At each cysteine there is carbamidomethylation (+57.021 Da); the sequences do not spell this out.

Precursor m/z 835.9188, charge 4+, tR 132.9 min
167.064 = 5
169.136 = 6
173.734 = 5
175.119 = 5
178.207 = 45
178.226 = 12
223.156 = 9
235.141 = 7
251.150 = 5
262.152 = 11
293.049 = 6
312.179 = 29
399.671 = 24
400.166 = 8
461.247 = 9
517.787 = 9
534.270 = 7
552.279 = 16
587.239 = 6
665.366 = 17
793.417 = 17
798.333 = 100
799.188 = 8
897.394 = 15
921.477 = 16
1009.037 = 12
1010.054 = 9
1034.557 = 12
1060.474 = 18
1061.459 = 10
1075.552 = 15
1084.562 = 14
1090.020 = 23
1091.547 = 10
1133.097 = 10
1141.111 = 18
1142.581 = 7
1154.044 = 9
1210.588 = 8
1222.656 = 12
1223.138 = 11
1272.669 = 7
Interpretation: HLDSVLQQLQTEVYRGAQTLYVPNCDHR - near certain
Bond coverage: 14 of 27; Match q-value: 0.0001; Precursor neutral mass: 3339.646 Da; Order not shown by the fragments: H1-L2, D3-V5, T11-T19, P23-N24, C25-D26
What each peak is: 175.12 is y1 +R, 312.18 is y2 +H, 587.24 is y4 +CD, 798.33 is y6 +PN, 399.67 is y6++, 897.39 is y7 +V, 1060.47 is y8 +Y, 1090.02 is y18++, 1154.04 is y19++ +Q, 1210.59 is y20++ +L, 251.15 is b2 +HL, 552.28 is b5 +DSV, 665.37 is b6 +L, 793.42 is b7 +Q, 921.48 is b8 +Q, 461.25 is b8++, 1034.56 is b9 +L, 517.79 is b9++, 1084.56 is b19++, 1141.11 is b20++ +L, 1222.66 is b21++ +Y, 534.27 is b5-H2O, 1075.55 is b19-H2O++, 223.16 is a2

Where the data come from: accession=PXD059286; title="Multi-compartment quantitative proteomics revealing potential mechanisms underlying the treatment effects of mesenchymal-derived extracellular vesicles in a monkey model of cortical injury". Biological source: Macaca mulatta. Recorded for this sample: material: depleted plasma; health: cortical injury of primary motor cortex; time: 14 days after injury (before second infusion). The protein sample was treated with trypsin for digestion. Mass spectrometer Orbitrap Fusion Lumos, fragmentation HCD.